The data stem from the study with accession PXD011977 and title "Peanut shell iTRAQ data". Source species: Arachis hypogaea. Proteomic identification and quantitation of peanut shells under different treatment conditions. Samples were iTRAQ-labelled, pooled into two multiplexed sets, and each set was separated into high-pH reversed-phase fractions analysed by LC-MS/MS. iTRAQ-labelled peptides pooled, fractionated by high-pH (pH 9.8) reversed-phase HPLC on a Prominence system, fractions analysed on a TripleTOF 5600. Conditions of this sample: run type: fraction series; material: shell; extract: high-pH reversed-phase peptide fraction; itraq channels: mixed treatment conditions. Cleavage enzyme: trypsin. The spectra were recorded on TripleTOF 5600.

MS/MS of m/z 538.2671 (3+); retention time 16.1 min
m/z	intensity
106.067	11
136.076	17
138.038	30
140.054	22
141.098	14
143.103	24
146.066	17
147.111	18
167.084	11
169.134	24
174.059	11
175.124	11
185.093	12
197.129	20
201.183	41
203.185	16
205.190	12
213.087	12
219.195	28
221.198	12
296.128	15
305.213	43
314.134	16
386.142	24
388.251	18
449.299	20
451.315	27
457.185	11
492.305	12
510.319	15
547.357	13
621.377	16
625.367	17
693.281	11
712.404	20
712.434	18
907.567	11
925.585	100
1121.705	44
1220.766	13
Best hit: [Acetyl]-METAPSEISSSK[iTRAQ8plex] 90%
Mods: acetylation on the N-terminus and an iTRAQ 8-plex tag on K12; Elemental formula: C60[13C]7H113N16[15N]O26S; Monoisotopic mass: 1611.7969 Da; Precursor error: -10.8 ppm; Intensity explained: 17%; Precursor neutral mass: 1611.779 Da; Order not fixed by the main ion series: E2-I8
Fragment assignments:
106.067	11	?
136.076	17	?
138.038	30	?
140.054	22	?
141.098	14	?
143.103	24	?
146.066	17	a1
147.111	18	?
167.084	11	?
169.134	24	?
174.059	11	b1
175.124	11	?
185.093	12	?
197.129	20	?
201.183	41	?
203.185	16	?
205.190	12	?
213.087	12	?
219.195	28	?
221.198	12	?
296.128	15	?
305.213	43	tag ion
314.134	16	?
386.142	24	b3-H2O
388.251	18	?
449.299	20	?
451.315	27	y1
457.185	11	?
492.305	12	?
510.319	15	?
547.357	13	?
621.377	16	?
625.367	17	?
693.281	11	?
712.404	20	y4
712.434	18	?
907.567	11	?
925.585	100	?
1121.705	44	?
1220.766	13	?